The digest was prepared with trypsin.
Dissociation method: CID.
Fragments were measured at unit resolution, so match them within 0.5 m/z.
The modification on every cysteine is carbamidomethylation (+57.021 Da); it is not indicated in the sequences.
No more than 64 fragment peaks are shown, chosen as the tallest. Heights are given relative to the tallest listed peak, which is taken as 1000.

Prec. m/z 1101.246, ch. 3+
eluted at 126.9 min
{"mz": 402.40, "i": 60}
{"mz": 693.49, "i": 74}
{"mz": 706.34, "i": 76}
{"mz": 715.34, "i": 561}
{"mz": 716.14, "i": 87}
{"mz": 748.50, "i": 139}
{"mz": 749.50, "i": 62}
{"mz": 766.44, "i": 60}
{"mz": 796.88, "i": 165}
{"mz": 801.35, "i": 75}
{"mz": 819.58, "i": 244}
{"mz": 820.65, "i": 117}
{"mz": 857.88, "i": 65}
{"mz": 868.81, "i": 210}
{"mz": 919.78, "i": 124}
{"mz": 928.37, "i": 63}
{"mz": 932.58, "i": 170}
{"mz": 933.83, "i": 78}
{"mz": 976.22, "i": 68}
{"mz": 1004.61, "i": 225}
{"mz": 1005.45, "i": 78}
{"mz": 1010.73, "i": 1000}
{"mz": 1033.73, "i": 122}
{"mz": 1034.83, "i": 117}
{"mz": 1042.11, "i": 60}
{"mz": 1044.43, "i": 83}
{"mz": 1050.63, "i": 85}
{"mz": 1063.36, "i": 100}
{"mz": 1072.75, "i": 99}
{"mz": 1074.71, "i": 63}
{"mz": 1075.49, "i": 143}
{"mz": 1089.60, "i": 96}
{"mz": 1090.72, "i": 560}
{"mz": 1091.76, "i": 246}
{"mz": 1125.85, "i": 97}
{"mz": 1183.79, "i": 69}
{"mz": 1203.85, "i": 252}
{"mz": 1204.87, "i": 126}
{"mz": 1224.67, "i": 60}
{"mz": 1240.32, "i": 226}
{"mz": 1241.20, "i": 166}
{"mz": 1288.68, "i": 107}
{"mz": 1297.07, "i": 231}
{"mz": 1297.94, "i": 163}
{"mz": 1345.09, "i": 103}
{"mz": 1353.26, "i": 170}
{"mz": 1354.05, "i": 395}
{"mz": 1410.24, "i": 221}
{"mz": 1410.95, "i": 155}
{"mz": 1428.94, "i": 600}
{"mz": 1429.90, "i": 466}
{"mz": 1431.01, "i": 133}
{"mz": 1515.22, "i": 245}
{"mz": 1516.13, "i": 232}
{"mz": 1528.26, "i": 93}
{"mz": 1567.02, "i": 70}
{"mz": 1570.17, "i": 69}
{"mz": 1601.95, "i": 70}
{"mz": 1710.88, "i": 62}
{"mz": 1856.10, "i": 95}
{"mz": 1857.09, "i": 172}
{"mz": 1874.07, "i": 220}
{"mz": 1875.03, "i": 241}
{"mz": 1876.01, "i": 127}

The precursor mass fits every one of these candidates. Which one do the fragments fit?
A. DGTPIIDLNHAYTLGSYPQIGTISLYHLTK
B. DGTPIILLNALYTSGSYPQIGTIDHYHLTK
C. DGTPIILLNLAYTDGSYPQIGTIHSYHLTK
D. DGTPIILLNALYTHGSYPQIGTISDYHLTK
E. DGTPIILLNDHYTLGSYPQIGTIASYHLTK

(E)

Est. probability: 0.99
Annotated peaks: y13 at 1428.94, y13^2 at 715.34, y10 at 1090.72, y13 iso1 at 1429.90, y11 at 1203.85, y10 iso1 at 1091.76, y27^2 at 1515.22, y7 at 819.58, b17 iso1 at 1875.03, y23^2 at 1297.07, y22^2 at 1240.32, y25^2 at 1410.24, b17 at 1874.07, y16^2 at 868.81, y8 at 932.58, y24^2 at 1353.26, y13-H2O at 1410.95, y6 at 748.50, y11 iso1 at 1204.87, y9 at 1033.73, y7 iso1 at 820.65, y29^3 at 1063.36, y10-H2O at 1072.75, y20^2 at 1125.85, b17-H2O at 1856.10, b28^2 at 1528.26, b7-NH3 at 693.49, b14 at 1567.02, b16 at 1710.88, y6 iso1 at 749.50